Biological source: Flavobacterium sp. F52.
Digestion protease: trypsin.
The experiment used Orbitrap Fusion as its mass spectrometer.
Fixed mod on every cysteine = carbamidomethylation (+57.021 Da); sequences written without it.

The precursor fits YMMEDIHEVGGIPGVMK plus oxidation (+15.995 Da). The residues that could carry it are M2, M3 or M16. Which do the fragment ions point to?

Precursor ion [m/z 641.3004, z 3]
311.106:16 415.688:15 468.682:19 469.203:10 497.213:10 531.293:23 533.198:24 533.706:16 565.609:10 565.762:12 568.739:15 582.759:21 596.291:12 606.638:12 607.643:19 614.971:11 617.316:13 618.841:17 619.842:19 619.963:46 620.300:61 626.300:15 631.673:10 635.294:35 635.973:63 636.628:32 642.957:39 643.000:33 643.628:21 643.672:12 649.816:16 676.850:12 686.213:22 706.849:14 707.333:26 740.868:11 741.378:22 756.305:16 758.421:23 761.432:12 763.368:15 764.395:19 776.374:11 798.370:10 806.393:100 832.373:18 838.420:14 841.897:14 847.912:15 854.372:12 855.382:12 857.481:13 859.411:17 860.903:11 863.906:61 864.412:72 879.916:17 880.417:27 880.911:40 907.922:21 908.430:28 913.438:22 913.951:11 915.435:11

Result: site M2, YM(+15.99)MEDIHEVGGIPGVMK. When tested against b2 at 311.106 and y15^2 at 806.393, the placement at M2 holds and the placement at M3 does not. Compatible with b8^2 at 533.198, y8 at 758.421 and y15^2 at 806.393: M2. Not compatible: M16.

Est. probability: 98%
Identified fragments:
y15^2 806.393
precursor-64^3+i 620.300
precursor-64^3 619.963
y16^2+2i 880.911
precursor-18^3 635.294
y16^2+i 880.417
b8^2 533.198
y8 758.421
y5 531.293
b5 686.213
b7^2 468.682
y12^2 618.841
y16^2 879.916
b2 311.106
y16-64^2 847.912
y9 857.481
y14^2 740.868